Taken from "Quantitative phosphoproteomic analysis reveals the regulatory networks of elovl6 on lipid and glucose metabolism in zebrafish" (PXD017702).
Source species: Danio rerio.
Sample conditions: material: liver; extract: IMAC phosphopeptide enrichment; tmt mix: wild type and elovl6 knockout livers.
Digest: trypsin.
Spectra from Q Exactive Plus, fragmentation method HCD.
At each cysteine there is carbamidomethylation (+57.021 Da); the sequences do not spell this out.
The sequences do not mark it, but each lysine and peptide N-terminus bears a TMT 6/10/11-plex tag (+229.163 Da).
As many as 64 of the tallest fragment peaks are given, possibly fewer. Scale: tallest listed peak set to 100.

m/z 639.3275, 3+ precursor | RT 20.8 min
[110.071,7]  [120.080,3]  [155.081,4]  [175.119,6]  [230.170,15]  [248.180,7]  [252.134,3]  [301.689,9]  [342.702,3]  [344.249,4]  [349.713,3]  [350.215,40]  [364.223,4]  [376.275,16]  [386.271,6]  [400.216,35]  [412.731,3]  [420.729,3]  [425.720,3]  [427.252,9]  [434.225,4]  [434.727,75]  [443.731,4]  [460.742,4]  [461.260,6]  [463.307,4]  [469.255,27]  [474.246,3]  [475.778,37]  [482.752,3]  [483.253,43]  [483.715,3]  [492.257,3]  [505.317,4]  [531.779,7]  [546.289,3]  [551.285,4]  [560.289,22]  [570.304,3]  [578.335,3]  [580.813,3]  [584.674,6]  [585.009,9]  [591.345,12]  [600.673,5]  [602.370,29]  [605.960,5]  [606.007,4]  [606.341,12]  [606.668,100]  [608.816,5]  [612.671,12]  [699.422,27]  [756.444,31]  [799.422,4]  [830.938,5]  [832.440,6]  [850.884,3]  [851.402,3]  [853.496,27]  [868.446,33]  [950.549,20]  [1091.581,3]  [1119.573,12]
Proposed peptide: RPSGGDS(ph)PPGPPEK
Posterior probability: 0.99
Mods: phosphorylation on S7; Formula: C74[13C]8H133N20[15N]2O28P; Calculated mass: 1914.9606 Da; Precursor error: +0.0 ppm; Matched intensity: 76%; Backbone bonds with an ion: 10 of 13; From protein: E3 ubiquitin protein ligase (rnf40, A0AB32U5A5); Location: 15-28; Taxon: Danio rerio; Order taken from the database: P2-G5
Annotation:
155.081 → int(PG)
230.170 → whole tag
252.134 → int(PPG)
301.689 → y3++
342.702 → b5++
350.215 → y4++
376.275 → y1+
386.271 → b1+
400.216 → b6++
427.252 → y6++
434.727 → b7-H3PO4++
475.778 → y7++
483.253 → b8-H3PO4++
483.715 → b7++
505.317 → y2+
531.779 → b9-H3PO4++
560.289 → b10-H3PO4++
602.370 → y3+
606.668 → precursor-H3PO4+++
608.816 → b11-H3PO4++
699.422 → y4+
756.444 → y5+
799.422 → b6+
853.496 → y6+
868.446 → b7-H3PO4+
950.549 → y7+
1119.573 → b10-H3PO4+